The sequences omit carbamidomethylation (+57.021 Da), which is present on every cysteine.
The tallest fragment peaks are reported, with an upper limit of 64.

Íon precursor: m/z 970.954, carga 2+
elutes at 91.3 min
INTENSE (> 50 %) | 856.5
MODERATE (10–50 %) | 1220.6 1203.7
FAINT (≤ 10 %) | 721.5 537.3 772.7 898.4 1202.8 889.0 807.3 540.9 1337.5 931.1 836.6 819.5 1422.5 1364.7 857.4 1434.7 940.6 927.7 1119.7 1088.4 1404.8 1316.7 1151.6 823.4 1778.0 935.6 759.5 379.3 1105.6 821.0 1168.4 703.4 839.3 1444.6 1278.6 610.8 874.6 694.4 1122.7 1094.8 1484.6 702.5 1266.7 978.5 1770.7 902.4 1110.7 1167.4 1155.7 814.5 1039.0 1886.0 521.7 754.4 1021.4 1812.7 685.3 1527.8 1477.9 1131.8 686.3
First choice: QGDREWFWDLATGTMK [0.99]
Mods: none | Calculated mass: 1939.8887 Da | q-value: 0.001 | From protein: Hemopexin (HPX, P02790) | Organism: Homo sapiens | Peptide ends: one end was not made by the enzyme | Stretches of unproven order: Q1-D3, R4-W8, L10-A11, T12-G13, T14-K16
Peak labels: 379.3 [y_3], 537.3 [y_5], 721.5 [y_7], 836.6 [y_8], 821.0 [y_13++], 1105.6 [b_8], 1220.6 [b_9], 1404.8 [b_11], 819.5 [y_8-NH3], 1151.6 [y_10-H2O], 754.4 [b_6-H2O], 902.4 [b_7-NH3], 1202.8 [b_9-H2O], 1203.7 [b_9-NH3], 1316.7 [b_10-NH3], 1778.0 [b_15-NH3]

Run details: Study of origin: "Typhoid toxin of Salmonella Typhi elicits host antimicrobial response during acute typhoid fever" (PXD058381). organism=Homo sapiens. Sample conditions: material: blood plasma, immunodepleted of 14 abundant proteins. Enzyme used for proteolysis: trypsin. These are CID spectra acquired on LTQ Orbitrap Elite. Fragment masses are of low resolution, good to about 0.5 m/z.